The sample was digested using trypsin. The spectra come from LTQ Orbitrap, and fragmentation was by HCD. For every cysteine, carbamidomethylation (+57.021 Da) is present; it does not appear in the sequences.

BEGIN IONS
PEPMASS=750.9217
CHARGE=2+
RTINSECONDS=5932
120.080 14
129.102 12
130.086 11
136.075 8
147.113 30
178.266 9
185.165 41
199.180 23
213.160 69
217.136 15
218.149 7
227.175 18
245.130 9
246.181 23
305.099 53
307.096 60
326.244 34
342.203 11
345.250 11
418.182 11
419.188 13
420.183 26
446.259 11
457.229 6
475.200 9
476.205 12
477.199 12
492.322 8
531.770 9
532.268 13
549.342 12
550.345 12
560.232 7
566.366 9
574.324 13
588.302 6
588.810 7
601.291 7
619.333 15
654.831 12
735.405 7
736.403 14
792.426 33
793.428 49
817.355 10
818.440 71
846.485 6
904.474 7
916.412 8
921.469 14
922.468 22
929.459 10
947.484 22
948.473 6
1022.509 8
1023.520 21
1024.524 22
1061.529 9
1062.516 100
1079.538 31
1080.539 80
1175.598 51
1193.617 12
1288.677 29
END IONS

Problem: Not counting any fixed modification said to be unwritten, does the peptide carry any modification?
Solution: No.

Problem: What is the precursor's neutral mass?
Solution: 1499.829 Da, from (m/z − 1.00728) × 2.

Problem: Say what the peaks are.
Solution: {"immonium F": 120.080, "y1-H2O": 129.102, "y1-NH3": 130.086, "y1": 147.113, "a2": 185.165, "b2": 213.160, "y2": 218.149, "b3": 326.244, "int. LLD": 342.203, "y4": 446.259, "y6": 574.324, "y11++": 588.302, "y8": 818.440, "y9-H2O": 929.459, "y9": 947.484, "y10": 1062.516, "y11": 1175.598, "y12": 1288.677}

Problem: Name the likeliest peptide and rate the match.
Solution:
#1 VLLLDEPFGALDAK (high, 99%)

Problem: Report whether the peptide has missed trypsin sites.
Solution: There are none.

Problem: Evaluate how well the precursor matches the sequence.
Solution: m/z (calc) = 750.9190; error = +3.5 ppm.

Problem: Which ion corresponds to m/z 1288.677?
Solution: Identity of m/z 1288.677: y12 - the last 12 residues (LLDEPFGALDAK), charge 1+.

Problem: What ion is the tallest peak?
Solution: Peak at m/z 1062.516, assigned y10: the last 10 residues (DEPFGALDAK), charge 1+.